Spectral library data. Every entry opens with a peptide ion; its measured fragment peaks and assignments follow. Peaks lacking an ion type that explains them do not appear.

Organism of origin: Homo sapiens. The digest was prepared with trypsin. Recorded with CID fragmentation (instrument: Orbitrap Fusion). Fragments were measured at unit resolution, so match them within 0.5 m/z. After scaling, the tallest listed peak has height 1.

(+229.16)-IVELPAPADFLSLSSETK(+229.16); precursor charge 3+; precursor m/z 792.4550
[376.2, 0.53] y1
[377.2, 0.16] y1 M+1
[442.3, 0.06] b2
[477.3, 1.00] y2
[478.4, 0.16] y2 M+1
[571.3, 0.16] b3
[572.4, 0.07] b3 M+1
[588.3, 0.16] y3-H2O
[606.3, 0.34] y3
[607.3, 0.09] y3 M+1
[642.1, 0.64] b10 2+
[675.5, 0.24] y4-H2O
[684.5, 0.33] b4
[685.5, 0.09] b4 M+1
[693.3, 0.31] y4
[694.2, 0.07] y4 M+1
[698.2, 0.26] b11 2+
[733.2, 0.66] b12-H2O 2+
[762.4, 0.26] y12 2+ or y5-H2O
[833.0, 0.24] b14-H2O 2+
[841.9, 0.67] b14 2+
[852.5, 0.54] b6
[853.4, 0.26] b6 M+1
[876.7, 0.38] b15-H2O 2+
[893.5, 0.08] y6
[980.6, 0.08] y7
[1000.4, 0.40] b17 2+
[1020.7, 0.08] b8
[1135.6, 0.08] b9
[1395.8, 0.09] b11
[1396.8, 0.08] b11 M+1
Conf.: 0.99

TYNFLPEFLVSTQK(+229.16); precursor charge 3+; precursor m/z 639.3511
[237.1, 0.12] a2
[265.1, 0.10] b2
[376.2, 1.00] y1
[377.3, 0.10] y1 M+1
[379.1, 0.07] b3
[487.3, 0.14] y2-NH3
[504.3, 0.89] y2
[505.3, 0.11] y2 M+1
[526.2, 0.17] b4
[563.5, 0.13] b9 2+
[605.3, 0.20] y3
[606.3, 0.06] y3 M+1
[613.0, 0.60] b10 2+
[630.5, 0.24] y9-H2O 2+
[656.3, 0.25] b11 2+
[692.5, 0.68] y4
[696.1, 0.16] y10 2+
[698.0, 0.40] b12-H2O 2+
[707.0, 0.69] b12 2+
[769.5, 0.09] y11 2+
[791.4, 0.12] y5
[1012.5, 0.10] b8
[1125.6, 0.15] b9
[1224.7, 0.16] b10
Conf.: 0.99